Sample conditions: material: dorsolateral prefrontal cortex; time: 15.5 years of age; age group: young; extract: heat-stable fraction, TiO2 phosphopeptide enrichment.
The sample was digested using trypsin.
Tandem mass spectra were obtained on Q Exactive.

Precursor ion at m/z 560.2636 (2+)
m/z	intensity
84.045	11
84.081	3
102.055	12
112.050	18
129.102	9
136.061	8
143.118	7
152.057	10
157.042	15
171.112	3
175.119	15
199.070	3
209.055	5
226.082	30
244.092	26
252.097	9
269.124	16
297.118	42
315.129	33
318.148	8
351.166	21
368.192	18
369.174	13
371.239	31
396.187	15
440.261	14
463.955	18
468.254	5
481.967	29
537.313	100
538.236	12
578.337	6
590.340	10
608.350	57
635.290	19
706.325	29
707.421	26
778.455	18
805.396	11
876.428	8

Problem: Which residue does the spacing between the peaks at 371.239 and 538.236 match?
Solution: Peak-to-peak difference 166.997; matches serine (S) with phosphorylation, residue mass 166.998.

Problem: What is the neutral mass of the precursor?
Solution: 1118.513 Da, calculated as (m/z − 1.00728) × 2.

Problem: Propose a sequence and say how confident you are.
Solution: ENAVAPS[+79.9663]PVR
Probability correct: 0.99

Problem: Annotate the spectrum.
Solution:
mz,ion
175.119,y1
371.239,y3
538.236,y4
635.290,y5
318.148,y5(2+)
706.325,y6
805.396,y7
876.428,y8
244.092,b2
315.129,b3
440.261,y4-98
537.313,y5-98
608.350,y6-98
707.421,y7-98
778.455,y8-98
226.082,b2-18
297.118,b3-18
396.187,b4-18
102.055,a1
143.118,int(AV-28)
171.112,int(AV)
84.045,imm. E-18